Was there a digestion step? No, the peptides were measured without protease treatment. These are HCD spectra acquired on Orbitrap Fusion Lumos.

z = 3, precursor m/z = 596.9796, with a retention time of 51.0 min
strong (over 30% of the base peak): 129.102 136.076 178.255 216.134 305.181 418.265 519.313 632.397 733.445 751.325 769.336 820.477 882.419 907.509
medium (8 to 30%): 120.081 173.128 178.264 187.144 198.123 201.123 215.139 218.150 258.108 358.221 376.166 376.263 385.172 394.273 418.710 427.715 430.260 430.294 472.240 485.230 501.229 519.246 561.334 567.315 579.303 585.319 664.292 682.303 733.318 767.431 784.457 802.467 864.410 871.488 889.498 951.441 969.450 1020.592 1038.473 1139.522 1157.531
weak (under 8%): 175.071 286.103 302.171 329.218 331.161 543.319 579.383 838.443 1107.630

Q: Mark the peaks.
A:
y2+	218.150
y3+	305.181
y4+	418.265
y5+	519.313
y6+	632.397
y7+	733.445
y8+	820.477
y9+	907.509
y10+	1020.592
y11+	1107.630
b2+	216.134
b3+	331.161
b5+	519.246
b6+	682.303
b7+	769.336
b7++	385.172
b8+	882.419
b9+	969.450
b9++	485.230
b11+	1157.531
y2-NH3+	201.123
y7-H2O++	358.221
y8-H2O+	802.467
y9-H2O+	889.498
b2-H2O+	198.123
b5-H2O+	501.229
b6-H2O+	664.292
b7-H2O+	751.325
b7-H2O++	376.166
b8-H2O+	864.410
b9-H2O+	951.441
b10-H2O+	1038.473
b11-H2O+	1139.522
internal SS	175.071
internal TL-CO	187.144
internal TL	215.139
internal STL	302.171
internal LSK	329.218
Y immonium	136.076

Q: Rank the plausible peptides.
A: SKDSTYSLSSTLTLSKA (firm, 99%)

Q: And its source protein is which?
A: Immunoglobulin kappa constant (IGKC, P01834), residues 61 to 77 (other genes whose proteins hold it: 1).

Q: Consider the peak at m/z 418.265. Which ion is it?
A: The identity of the m/z 418.265 peak is y4+: the last 4 residues (LSKA), charge 1+.

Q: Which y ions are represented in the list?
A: y2, y3, y4, y5, y6, y7, y8, y9, y10 and y11.